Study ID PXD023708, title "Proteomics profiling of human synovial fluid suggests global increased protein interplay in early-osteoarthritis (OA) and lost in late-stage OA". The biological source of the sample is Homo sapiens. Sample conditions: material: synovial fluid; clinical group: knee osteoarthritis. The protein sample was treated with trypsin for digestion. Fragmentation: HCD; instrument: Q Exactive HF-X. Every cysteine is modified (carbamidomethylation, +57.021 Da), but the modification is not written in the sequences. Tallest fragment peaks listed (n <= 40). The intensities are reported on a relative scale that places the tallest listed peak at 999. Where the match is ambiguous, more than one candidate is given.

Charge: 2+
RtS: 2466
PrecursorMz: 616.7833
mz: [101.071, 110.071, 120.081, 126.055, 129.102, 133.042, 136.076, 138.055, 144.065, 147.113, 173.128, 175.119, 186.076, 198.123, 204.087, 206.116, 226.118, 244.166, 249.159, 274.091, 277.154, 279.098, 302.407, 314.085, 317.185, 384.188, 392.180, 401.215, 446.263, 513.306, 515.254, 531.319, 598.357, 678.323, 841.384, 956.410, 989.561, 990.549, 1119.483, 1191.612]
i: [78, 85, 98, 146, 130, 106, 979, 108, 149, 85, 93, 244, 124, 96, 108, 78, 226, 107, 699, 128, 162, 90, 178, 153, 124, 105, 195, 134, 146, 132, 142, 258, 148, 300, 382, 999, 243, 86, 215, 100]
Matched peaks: 175.119 y1, 401.215 y3, 515.254 y4, 678.323 y5, 841.384 y6, 956.410 y7, 1119.483 y8, 277.154 b2, 392.180 b3, 384.188 y3-NH3, 249.159 a2, 279.098 int. YD, 136.076 imm Y
Best hit: LYDYYNPER
Posterior probability: 0.99
Molecular formula: C57H77N13O18; Calculated monoisotopic mass: 1231.5510 Da; Precursor mass error: +0.9 ppm; Intensity explained: 57%; Bonds covered: 7 of 8